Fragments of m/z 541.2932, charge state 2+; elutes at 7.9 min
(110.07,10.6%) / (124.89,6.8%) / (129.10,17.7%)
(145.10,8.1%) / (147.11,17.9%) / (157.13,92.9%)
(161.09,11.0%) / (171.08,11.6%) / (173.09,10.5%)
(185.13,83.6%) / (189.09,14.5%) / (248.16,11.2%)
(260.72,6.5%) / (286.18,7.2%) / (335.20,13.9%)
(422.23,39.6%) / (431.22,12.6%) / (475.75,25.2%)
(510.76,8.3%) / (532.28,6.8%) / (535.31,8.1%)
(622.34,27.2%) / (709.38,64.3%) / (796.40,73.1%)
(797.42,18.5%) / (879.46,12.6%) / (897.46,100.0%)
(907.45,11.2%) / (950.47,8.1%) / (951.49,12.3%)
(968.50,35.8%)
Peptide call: LATSSSISSTK (firm, 99%)
Chemical formula: C44H80N12O19 | Precursor mass error: +5.2 ppm | Intensity explained: 87% | Bonds covered: 10 of 10 | Protein's organism: Saccharomyces cerevisiae | Precursor neutral mass: 1080.572 Da | Stretches of unproven order: none
Annotation:
ion	m/z
y1-H2O	129.10
int AT-CO	145.10
y1	147.11
a2	157.13
int TS-CO	161.09
int TS-H2O	171.08
int AT	173.09
b2	185.13
int TS	189.09
y2	248.16
b3	286.18
y3	335.20
y4	422.23
y10-H2O++	475.75
precursor-H2O++	532.28
y5	535.31
y6	622.34
y7	709.38
y8	796.40
y9	897.46
y10-H2O	950.47
y10	968.50

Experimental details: Biological source: Saccharomyces cerevisiae. Sample details: material: mitochondria; genotype: fmp40 deletion; method: Orbitrap Exploris 480, DDA positive mode. Protease for the digest: trypsin. The peptide ions were fragmented by HCD.